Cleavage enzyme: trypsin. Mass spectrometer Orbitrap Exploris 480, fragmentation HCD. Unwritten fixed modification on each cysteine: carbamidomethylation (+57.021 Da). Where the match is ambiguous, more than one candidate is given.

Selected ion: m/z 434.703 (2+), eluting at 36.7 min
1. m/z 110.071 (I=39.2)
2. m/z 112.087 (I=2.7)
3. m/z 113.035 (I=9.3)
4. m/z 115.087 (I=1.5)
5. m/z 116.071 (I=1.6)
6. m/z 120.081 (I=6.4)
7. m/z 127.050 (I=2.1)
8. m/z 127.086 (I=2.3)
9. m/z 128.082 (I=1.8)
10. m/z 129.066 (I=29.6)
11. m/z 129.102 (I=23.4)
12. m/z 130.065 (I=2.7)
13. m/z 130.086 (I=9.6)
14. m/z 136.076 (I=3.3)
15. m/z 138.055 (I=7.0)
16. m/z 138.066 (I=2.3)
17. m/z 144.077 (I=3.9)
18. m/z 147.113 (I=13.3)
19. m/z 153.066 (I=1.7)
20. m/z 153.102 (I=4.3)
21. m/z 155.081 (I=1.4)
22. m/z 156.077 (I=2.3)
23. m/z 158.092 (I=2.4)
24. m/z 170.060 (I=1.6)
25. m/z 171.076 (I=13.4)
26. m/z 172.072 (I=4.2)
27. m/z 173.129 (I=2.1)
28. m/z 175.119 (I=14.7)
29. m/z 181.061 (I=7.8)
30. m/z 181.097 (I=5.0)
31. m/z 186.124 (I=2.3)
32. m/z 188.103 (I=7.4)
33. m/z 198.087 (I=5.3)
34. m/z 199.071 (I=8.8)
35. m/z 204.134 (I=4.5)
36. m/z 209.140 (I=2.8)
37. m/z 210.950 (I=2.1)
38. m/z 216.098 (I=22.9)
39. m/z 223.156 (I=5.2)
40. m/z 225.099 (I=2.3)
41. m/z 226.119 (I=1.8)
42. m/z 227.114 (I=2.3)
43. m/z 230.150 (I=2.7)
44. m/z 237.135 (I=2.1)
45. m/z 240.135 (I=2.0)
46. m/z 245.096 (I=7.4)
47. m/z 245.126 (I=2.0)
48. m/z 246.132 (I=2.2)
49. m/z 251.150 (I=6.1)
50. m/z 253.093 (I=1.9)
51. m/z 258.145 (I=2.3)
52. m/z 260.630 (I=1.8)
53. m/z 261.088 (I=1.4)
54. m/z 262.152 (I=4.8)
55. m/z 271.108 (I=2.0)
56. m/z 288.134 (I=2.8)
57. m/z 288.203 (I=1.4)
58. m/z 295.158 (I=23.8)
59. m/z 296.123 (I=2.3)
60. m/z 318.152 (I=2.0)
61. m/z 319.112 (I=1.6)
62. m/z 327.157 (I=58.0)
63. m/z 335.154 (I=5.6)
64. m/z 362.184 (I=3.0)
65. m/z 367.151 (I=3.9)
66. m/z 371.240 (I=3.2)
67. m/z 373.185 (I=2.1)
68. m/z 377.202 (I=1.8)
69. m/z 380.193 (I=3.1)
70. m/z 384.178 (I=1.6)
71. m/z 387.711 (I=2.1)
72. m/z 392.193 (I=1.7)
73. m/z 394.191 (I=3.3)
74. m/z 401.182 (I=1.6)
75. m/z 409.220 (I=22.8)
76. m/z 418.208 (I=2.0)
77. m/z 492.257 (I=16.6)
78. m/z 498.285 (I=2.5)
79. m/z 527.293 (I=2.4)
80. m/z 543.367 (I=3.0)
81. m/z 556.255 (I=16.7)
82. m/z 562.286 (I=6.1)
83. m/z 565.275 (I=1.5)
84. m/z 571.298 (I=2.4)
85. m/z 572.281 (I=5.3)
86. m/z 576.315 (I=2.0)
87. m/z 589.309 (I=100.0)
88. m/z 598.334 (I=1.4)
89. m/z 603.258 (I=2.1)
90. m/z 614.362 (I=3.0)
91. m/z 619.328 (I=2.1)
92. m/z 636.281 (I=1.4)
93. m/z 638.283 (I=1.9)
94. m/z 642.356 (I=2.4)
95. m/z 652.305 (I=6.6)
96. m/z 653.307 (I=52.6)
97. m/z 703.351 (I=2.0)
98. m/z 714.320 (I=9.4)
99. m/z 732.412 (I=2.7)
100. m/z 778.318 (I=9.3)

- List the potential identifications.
  TNPM(+15.99)FSR, probability 0.99

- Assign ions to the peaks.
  {"y1": 175.119, "y2": 262.152, "y3": 409.220, "y4": 556.255, "y5": 653.307, "y5++": 327.157, "y6++": 384.178, "b2": 216.098, "y1-NH3": 158.092, "y2-NH3": 245.126, "y3-NH3": 392.193, "y4-CH4SO": 492.257, "y5-CH4SO": 589.309, "y5-NH3": 636.281, "y5-CH4SO++": 295.158, "y5-H2O++": 318.152, "y6-CH4SO": 703.351, "b2-H2O": 198.087, "b2-NH3": 199.071, "b3-NH3": 296.123, "a2": 188.103, "imm(R-NH3)": 112.087, "imm(F)": 120.081}

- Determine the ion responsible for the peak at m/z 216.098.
  The peak at m/z 216.098 is assigned to b2, which represents the first 2 residues (TN), charge 1+.